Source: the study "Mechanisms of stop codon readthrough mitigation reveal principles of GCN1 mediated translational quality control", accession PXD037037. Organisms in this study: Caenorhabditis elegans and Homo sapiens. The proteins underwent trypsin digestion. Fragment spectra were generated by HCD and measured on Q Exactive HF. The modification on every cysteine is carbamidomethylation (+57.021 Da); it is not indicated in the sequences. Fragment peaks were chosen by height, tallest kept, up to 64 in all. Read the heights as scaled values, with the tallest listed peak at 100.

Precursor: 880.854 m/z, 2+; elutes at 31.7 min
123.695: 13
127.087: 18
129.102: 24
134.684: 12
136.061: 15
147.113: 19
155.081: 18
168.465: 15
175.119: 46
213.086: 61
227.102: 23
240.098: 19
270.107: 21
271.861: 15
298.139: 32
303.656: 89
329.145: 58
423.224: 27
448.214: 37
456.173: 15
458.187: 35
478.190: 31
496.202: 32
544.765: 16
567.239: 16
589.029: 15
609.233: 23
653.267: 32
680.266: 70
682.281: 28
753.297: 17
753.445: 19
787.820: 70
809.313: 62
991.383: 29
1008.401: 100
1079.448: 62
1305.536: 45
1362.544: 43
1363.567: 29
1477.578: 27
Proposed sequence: not identified